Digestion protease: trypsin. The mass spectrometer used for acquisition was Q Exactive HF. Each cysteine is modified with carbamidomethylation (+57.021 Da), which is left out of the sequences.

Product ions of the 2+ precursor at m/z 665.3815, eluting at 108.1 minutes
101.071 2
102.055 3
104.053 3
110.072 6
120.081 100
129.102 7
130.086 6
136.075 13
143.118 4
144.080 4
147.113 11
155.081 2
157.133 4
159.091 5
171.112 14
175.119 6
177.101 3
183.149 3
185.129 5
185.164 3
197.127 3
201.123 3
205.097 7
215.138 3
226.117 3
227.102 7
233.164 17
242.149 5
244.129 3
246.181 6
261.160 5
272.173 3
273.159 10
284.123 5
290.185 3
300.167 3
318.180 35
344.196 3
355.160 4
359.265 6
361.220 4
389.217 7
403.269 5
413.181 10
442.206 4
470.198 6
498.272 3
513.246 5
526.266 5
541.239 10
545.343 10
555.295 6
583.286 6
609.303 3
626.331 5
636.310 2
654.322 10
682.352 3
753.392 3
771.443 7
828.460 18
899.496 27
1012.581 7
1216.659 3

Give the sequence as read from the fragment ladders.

The neutral mass of the precursor (m/z 665.3815, 2+) is 1328.748 Da.

y ladder, read from the C-terminal end, beginning with water plus a proton (19.018):
y1 147.113: +128.095 = K
y2 246.181: +99.068 = V
y3 359.265: +113.084 = L/I
y4 545.343: +186.078 = W
y6 771.443: +226.100 = a gap that fits E + P (order open)
y7 828.460: +57.017 = G
y8 899.496: +71.036 = A
y9 1012.581: +113.085 = L/I
y11 1216.659: +204.078 = a gap that fits F + G (order open)
What is left from the last y ion to MH+: 113.10 = L/I

We read the b series from the N-terminus, starting from a proton (1.007):
b2 171.112: +170.105 = a gap that fits A + V, or G + L/I (order open)
b3 318.180: +147.068 = F

Joining the ladders at b 171.112 and y 1216.659: 57.01 = G

Result: LGFLAG[226.100]WLVK, incomplete where a mass is shown. L is written for L/I.

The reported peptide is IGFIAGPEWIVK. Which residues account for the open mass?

PE accounts for the 226.100 gap (calc. 226.095).
The peptide's calculated mass is 1328.749 Da.

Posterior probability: 0.99
Annotation: 147.113 (y(1)), 246.181 (y(2)), 359.265 (y(3)), 545.343 (y(4)), 771.443 (y(6)), 828.460 (y(7)), 899.496 (y(8)), 1012.581 (y(9)), 1216.659 (y(11)), 171.112 (b(2)), 318.180 (b(3)), 129.102 (y(1)-H2O), 130.086 (y(1)-NH3), 300.167 (b(3)-H2O), 143.118 (a(2)), 290.185 (a(3)), 155.081 (internal GP), 157.133 (internal IA-CO), 177.101 (internal GF-CO), 185.129 (internal IA), 205.097 (internal GF), 226.117 (internal AGP), 227.102 (internal PE), 233.164 (internal FI-CO), 242.149 (internal IAG), 261.160 (internal FI), 284.123 (internal GPE), 355.160 (internal AGPE), 389.217 (internal GFIA), 413.181 (internal PEW), 526.266 (internal PEWI), 102.055 (immonium E), 120.081 (immonium F), 159.091 (immonium W)